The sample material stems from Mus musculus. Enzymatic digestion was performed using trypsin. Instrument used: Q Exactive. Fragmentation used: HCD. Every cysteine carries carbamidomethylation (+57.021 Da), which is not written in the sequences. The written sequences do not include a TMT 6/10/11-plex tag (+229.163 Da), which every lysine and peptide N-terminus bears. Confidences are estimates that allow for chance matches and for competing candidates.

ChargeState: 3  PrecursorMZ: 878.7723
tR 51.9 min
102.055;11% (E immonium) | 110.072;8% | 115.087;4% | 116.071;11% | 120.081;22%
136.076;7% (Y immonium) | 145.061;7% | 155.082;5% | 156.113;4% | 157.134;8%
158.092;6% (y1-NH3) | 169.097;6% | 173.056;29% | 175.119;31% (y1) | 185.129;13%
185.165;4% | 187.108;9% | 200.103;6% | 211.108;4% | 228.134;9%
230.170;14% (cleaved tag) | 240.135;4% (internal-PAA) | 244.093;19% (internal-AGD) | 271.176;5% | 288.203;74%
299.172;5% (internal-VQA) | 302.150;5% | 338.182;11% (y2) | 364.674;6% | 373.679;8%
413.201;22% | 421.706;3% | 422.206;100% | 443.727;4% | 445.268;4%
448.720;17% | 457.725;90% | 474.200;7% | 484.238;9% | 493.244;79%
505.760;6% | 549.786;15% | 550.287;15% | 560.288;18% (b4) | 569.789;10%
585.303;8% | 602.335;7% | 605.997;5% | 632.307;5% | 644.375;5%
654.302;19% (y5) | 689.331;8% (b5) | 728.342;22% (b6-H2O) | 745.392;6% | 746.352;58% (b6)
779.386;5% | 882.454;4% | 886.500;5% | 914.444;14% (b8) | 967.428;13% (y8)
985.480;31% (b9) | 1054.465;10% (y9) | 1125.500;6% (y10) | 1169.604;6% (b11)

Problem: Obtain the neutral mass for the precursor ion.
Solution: Multiplying (m/z − 1.00728) by 3 gives a neutral mass of 2633.295 Da.

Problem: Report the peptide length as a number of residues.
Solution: Residue count: 24.

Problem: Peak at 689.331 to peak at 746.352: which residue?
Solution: The match is glycine (G): gap 57.021, residue mass 57.021.

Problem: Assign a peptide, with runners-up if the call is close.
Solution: SAGDEGPAALAIVQASPTDCGVYR
Assignment confidence: confident, 99%
Other candidates: -

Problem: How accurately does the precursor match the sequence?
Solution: Using the theoretical m/z of 878.7725, one obtains an error of -0.3 ppm.

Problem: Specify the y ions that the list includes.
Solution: y1, y2, y5, y8, y9 and y10.

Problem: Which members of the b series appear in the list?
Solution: b4, b5, b6, b8, b9 and b11.

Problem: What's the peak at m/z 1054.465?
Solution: The peak at m/z 1054.465 comes from y9, that is, the last 9 residues (SPTDCGVYR), charge 1+.